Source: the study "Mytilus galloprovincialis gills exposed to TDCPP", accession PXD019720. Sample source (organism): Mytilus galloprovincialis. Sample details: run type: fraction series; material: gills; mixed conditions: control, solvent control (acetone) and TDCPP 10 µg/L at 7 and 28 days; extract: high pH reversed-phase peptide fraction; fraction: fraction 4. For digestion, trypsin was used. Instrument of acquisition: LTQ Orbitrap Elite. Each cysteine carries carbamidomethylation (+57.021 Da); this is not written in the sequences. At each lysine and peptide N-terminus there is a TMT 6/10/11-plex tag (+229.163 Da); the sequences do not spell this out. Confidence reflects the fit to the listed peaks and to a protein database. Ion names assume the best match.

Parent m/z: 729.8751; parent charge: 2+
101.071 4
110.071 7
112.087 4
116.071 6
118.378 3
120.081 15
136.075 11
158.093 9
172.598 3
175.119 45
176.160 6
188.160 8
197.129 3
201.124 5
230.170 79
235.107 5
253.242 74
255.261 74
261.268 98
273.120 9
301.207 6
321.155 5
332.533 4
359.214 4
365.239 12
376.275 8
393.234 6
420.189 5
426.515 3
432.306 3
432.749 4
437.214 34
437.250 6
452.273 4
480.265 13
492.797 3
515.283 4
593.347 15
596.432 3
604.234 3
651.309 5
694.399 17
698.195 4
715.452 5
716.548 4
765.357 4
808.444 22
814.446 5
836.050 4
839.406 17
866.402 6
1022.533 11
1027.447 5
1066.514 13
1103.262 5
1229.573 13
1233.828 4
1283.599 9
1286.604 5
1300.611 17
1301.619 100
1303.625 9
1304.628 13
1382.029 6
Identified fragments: y(1) +R at 175.119 | y(3) +FD at 437.214 | y(5) +VD at 651.309 | y(6) +N at 765.357 | y(7) +T at 866.402 | y(9) +SL at 1066.514 | b(1) +Y at 393.234 | b(2) +S at 480.265 | b(3) +L at 593.347 | b(4) +T at 694.399 | b(5) +N at 808.444 | b(7) +VD at 1022.533 | y(1)-NH3 at 158.093 | y(2)-NH3 at 273.120 | y(3)-NH3 at 420.189 | a(1) at 365.239 | a(2) at 452.273 | immonium R-NH3 at 112.087 | immonium F at 120.081 | immonium Y at 136.075 | tag ion at 230.170
Leading candidate: YSLTNVDFDR - 0.99
Calculated mass: 1457.7353 Da; Precursor mass error: +0.2 ppm; From protein: Ciliary microtubule inner protein 2C (MGAL_10B076447, A0A8B6CXZ8); Residues: 97-106; Protein's organism: Mytilus galloprovincialis